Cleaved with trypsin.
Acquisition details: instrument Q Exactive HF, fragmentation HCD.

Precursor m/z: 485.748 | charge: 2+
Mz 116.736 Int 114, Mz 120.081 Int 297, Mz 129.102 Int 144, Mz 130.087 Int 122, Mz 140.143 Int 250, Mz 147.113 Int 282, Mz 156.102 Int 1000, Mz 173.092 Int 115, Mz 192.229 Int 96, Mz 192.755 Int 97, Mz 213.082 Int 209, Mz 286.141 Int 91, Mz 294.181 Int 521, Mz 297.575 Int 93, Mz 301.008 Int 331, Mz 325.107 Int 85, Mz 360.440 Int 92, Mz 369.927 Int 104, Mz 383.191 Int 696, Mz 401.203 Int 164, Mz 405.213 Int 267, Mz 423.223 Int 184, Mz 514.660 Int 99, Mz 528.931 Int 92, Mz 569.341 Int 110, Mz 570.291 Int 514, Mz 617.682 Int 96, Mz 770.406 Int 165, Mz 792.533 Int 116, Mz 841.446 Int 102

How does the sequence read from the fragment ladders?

Neutral mass 969.481 Da (precursor m/z 485.748, 2+).

In the y series, reading runs from the C-terminus and begins at water plus a proton (19.018):
y1 147.113: +128.095 = K
y2 294.181: +147.068 = F
y3 423.223: +129.042 = E
y4 570.291: +147.068 = F
y? 770.406: +200.115 = a mass that would fit L/I + S, or T + V
y? 841.446: +71.040 = A
Last y ion to whole peptide (MH+): 129.04 = E

These steps get as far as EA<gap 200.115>FEFK, leaving the gaps open.

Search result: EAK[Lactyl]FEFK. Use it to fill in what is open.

Gap 200.115 -> K[Lactyl] (200.116)
Peptide mass: 969.481 Da (calculated).

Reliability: fairly high
Fragment assignments:
147.113 y1
294.181 y2
423.223 y3
570.291 y4
770.406 y5
841.446 y6
401.203 b3
129.102 y1-H2O
130.087 y1-NH3
405.213 y3-H2O
383.191 b3-H2O
173.092 a2
120.081 immonium F